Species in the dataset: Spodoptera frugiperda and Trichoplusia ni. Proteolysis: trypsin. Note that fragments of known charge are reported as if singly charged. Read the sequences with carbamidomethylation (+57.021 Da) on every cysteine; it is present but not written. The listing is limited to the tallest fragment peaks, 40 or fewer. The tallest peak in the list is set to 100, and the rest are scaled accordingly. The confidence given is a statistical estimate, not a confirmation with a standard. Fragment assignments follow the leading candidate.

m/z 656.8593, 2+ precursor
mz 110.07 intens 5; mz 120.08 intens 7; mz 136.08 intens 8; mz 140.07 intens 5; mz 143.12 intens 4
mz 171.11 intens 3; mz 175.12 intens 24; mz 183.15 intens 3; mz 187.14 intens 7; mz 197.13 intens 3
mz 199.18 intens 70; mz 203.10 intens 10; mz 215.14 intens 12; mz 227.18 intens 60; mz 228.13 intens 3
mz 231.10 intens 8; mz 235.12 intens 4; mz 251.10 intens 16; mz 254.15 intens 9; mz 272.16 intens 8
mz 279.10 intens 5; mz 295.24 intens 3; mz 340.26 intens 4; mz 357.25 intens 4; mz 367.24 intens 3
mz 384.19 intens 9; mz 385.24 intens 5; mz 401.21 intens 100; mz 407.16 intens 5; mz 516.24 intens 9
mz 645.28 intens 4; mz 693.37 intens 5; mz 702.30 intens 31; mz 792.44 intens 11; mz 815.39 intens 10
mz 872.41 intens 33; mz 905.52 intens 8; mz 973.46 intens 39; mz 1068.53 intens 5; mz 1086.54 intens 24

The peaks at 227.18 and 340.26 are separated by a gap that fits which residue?
The observed gap, 113.08, agrees with the residue mass of leucine or isoleucine (L/I), 113.08.

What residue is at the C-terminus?
Arginine, i.e. R.

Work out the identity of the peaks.
175.12 is y1; 401.21 is y3; 516.24 is y4; 645.28 is y5; 702.30 is y6; 815.39 is y7; 872.41 is y8; 973.46 is y9; 1086.54 is y10; 227.18 is b2; 340.26 is b3; 384.19 is y3-NH3; 1068.53 is y10-H2O; 199.18 is a2; 143.12 is internal GL-CO; 171.11 is internal GL; 187.14 is internal LT-CO; 197.13 is internal LT-H2O; 215.14 is internal LT; 228.13 is internal GLG; 254.15 is internal LTG-H2O; 272.16 is internal LTG; 385.24 is internal LLTG

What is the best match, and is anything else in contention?
LLLTGLGEDPER (very strong, 99%)